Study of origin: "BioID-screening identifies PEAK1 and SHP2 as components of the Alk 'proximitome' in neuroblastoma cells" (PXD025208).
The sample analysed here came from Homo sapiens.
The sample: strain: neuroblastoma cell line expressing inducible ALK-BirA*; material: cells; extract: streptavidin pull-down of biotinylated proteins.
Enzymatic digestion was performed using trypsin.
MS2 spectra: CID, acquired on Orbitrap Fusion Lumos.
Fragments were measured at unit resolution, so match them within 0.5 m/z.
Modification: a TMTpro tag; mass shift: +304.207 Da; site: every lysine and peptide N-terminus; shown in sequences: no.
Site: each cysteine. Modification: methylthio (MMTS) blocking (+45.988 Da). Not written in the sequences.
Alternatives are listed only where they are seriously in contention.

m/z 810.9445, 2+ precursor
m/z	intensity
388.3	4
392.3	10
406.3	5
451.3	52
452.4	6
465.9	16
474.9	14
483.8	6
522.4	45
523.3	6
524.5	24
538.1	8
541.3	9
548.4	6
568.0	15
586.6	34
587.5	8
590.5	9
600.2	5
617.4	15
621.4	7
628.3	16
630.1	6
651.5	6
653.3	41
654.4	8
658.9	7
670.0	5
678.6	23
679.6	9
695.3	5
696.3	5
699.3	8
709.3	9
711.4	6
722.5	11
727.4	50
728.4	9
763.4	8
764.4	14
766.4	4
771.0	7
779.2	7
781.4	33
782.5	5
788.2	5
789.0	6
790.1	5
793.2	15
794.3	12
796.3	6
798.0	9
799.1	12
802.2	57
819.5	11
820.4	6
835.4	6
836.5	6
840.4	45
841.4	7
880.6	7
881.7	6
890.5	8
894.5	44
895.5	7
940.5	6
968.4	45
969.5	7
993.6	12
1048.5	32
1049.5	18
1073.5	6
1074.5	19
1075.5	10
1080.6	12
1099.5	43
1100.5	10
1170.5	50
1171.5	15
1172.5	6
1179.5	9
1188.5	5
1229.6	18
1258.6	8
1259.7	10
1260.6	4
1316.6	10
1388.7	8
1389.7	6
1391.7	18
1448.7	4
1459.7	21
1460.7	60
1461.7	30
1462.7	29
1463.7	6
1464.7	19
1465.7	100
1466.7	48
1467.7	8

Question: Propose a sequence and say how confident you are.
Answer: SCSVLQMAK
Confidence in the match: 0.99

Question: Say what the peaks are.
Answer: {"y1+": 451.3, "y2+": 522.4, "y3+": 653.3, "y4+": 781.4, "y5+": 894.5, "y6+": 993.6, "y7+": 1080.6, "y8+": 1229.6, "b1+": 392.3, "b2+": 541.3, "b3+": 628.3, "b4+": 727.4, "b5+": 840.4, "b6+": 968.4, "b7+": 1099.5, "b8+": 1170.5, "y4-H2O+": 763.4, "y4-NH3+": 764.4, "b4-H2O+": 709.3, "a3+": 600.2, "a4+": 699.3, "a6+": 940.5, "p-H2O++": 802.2, "y1+ iso1": 452.4, "y3+ iso1": 654.4, "b4+ iso1": 728.4, "y4+ iso1": 782.5, "b5+ iso1": 841.4, "y5+ iso1": 895.5, "b6+ iso1": 969.5, "b7+ iso1": 1100.5, "b8+ iso1": 1171.5}

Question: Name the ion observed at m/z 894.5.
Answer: Peak at m/z 894.5, assigned y5+: the last 5 residues (LQMAK), charge 1+.

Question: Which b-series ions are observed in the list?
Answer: b1, b2, b3, b4, b5, b6, b7 and b8.

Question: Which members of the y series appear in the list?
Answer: y1, y2, y3, y4, y5, y6, y7 and y8.